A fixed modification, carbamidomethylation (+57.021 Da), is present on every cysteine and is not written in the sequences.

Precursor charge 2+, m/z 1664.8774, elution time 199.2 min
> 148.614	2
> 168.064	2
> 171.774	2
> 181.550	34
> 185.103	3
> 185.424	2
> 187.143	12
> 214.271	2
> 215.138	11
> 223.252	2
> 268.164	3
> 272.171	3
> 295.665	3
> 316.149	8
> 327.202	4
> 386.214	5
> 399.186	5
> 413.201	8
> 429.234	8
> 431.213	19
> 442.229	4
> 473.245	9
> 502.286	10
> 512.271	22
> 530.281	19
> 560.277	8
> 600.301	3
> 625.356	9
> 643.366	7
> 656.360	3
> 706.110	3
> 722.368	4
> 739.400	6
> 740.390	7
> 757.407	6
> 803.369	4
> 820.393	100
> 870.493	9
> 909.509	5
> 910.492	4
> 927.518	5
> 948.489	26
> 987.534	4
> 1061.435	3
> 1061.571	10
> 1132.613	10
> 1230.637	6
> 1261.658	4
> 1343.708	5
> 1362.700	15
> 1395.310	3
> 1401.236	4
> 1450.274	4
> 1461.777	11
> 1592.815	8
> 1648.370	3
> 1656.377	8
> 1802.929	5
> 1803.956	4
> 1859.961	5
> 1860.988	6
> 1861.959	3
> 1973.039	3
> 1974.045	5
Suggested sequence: TITDVINIGIGGSDLGPLMVTEALKPYSSGGPR
Estimated confidence: 0.99
Mass error: +0.5 ppm
Cleavages seen: 22 of 32
Protein's organism: Homo sapiens
Observed mass: 3327.740 Da
Order taken from the database: T1-I2, T3-D4, I10-D14, P17-L18, P26-Y27, P32-R33
Labelled peaks:
> 148.614	2 ?
> 168.064	2 ?
> 171.774	2 ?
> 181.550	34 ?
> 185.103	3 ?
> 185.424	2 ?
> 187.143	12 a2
> 214.271	2 ?
> 215.138	11 b2
> 223.252	2 ?
> 268.164	3 internal-LGP
> 272.171	3 y2
> 295.665	3 ?
> 316.149	8 internal-TDV
> 327.202	4 internal-VIN
> 386.214	5 y4
> 399.186	5 ?
> 413.201	8 b4-H2O
> 429.234	8 internal-ITDV
> 431.213	19 b4
> 442.229	4 internal-DVIN
> 473.245	9 y5
> 502.286	10 a5
> 512.271	22 b5-H2O
> 530.281	19 b5
> 560.277	8 y6
> 600.301	3 ?
> 625.356	9 b6-H2O
> 643.366	7 b6
> 656.360	3 ?
> 706.110	3 ?
> 722.368	4 ?
> 739.400	6 b7-H2O
> 740.390	7 b7-NH3
> 757.407	6 b7
> 803.369	4 y8-NH3
> 820.393	100 y8
> 870.493	9 b8
> 909.509	5 b9-H2O
> 910.492	4 b9-NH3
> 927.518	5 b9
> 948.489	26 y9
> 987.534	4 ?
> 1061.435	3 ?
> 1061.571	10 y10
> 1132.613	10 y11
> 1230.637	6 ?
> 1261.658	4 y12
> 1343.708	5 y27++
> 1362.700	15 y13
> 1395.310	3 ?
> 1401.236	4 ?
> 1450.274	4 ?
> 1461.777	11 y14
> 1592.815	8 y15
> 1648.370	3 ?
> 1656.377	8 precursor-NH3++
> 1802.929	5 y17
> 1803.956	4 ?
> 1859.961	5 y18
> 1860.988	6 ?
> 1861.959	3 ?
> 1973.039	3 y19
> 1974.045	5 y19 13C

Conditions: Species listed for the study: Escherichia coli and Homo sapiens. Experimental condition: strain: A549; material: cells; treatment: no fixation; dose: 1 mM labeling reagent; time: 30 min labeling; medium: Ham's F-12K with 10% FBS. Enzyme: trypsin. Instrument used: Orbitrap Eclipse. Fragmentation used: HCD.